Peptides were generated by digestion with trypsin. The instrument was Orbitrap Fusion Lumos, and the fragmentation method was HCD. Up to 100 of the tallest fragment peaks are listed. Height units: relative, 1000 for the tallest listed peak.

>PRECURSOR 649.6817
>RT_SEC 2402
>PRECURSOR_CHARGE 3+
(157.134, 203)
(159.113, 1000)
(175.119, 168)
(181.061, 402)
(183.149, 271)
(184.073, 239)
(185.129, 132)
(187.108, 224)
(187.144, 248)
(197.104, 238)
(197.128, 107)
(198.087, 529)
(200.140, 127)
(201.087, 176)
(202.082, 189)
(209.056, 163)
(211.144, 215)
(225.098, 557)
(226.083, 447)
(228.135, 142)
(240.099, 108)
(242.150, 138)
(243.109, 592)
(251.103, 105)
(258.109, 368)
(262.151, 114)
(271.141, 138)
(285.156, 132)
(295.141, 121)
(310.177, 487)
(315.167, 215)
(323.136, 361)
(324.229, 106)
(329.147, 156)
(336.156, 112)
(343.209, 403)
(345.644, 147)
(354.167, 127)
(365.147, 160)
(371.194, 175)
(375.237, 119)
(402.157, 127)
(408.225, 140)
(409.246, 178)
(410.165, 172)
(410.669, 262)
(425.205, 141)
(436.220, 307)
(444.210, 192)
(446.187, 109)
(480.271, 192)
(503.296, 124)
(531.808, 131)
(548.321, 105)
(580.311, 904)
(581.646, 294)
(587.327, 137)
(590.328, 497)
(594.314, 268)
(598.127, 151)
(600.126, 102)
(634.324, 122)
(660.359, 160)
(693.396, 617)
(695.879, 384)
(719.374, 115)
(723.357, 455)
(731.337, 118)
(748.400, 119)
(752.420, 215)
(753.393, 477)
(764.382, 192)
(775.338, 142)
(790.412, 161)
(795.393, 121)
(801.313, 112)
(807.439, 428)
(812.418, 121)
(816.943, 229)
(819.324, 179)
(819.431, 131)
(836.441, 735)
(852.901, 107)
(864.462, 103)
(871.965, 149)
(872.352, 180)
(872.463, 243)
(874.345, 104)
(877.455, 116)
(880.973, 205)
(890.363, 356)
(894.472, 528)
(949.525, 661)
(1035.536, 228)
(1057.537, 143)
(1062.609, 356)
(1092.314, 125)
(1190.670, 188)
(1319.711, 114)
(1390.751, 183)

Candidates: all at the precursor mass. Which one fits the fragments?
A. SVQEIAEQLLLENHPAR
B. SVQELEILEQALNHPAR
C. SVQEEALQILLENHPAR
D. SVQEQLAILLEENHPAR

Candidate A: SVQEIAEQLLLENHPAR. Matched b and y ions: 20 for A, 13 for B, 16 for C and 11 for D.

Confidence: 99%
Labelled peaks:
| m/z | ion |
|---|---|
| 159.113 | a2 |
| 175.119 | y1 |
| 187.108 | b2 |
| 315.167 | b3 |
| 329.147 | internal-AEQ |
| 343.209 | y3 |
| 371.194 | internal-QEI |
| 444.210 | b4 |
| 480.271 | y4 |
| 531.808 | y9 2+ |
| 587.327 | y10-NH3 2+ |
| 594.314 | y5 |
| 660.359 | y11 2+ |
| 695.879 | y12 2+ |
| 723.357 | y6 |
| 752.420 | y13 2+ |
| 816.943 | y14 2+ |
| 836.441 | y7 |
| 871.965 | y15-H2O 2+ |
| 872.463 | y15-NH3 2+ |
| 880.973 | y15 2+ |
| 949.525 | y8 |
| 1062.609 | y9 |
| 1190.670 | y10 |
| 1319.711 | y11 |
| 1390.751 | y12 |